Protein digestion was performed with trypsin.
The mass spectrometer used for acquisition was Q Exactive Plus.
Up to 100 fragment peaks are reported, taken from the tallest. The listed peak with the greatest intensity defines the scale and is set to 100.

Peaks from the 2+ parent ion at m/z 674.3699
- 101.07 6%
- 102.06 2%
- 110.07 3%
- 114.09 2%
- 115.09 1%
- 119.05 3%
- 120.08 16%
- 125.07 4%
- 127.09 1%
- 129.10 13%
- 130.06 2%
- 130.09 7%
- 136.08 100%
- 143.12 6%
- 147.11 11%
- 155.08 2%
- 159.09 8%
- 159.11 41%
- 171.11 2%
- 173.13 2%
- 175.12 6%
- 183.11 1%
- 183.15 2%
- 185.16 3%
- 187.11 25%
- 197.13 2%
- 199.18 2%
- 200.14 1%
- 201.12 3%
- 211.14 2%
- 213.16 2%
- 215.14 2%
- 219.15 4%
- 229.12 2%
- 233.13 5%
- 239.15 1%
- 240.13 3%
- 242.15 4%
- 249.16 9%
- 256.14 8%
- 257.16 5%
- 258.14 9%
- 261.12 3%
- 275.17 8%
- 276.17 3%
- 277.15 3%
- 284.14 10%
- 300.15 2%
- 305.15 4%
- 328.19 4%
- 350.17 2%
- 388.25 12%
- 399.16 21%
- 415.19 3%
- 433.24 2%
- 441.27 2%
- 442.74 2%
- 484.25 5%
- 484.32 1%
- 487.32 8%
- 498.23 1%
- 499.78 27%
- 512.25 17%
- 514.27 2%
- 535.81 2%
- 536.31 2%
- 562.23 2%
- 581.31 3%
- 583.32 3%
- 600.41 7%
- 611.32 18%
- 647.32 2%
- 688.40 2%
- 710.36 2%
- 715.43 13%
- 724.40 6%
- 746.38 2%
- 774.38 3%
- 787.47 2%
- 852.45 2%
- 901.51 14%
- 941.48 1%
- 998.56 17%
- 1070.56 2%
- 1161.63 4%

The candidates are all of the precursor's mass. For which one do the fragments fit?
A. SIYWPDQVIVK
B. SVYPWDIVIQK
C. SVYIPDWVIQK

Option B: SVYPWDIVIQK. b and y ion matches: 3 for A, 13 for B and 10 for C.

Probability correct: 99%
Fragment assignments:
101.07	immonium Q
129.10	y1-H2O
130.09	y1-NH3
136.08	immonium Y
147.11	y1
159.09	immonium W
159.11	a2
185.16	int. IV-CO
187.11	b2
201.12	int. DI-CO
213.16	int. IV
229.12	int. DI
233.13	int. YP-CO
242.15	int. IQ
256.14	int. PW-CO
257.16	y2-H2O
258.14	y2-NH3
261.12	int. YP
275.17	y2
284.14	int. PW
328.19	int. DIV
350.17	b3
388.25	y3
399.16	int. PWD
441.27	int. DIVI
442.74	y7-NH3^2
487.32	y4
499.78	y8^2
512.25	int. PWDI
514.27	int. WDIV
562.23	int. YPWD
581.31	y9^2
600.41	y5
611.32	int. PWDIV
715.43	y6
724.40	int. PWDIVI
901.51	y7
998.56	y8
1161.63	y9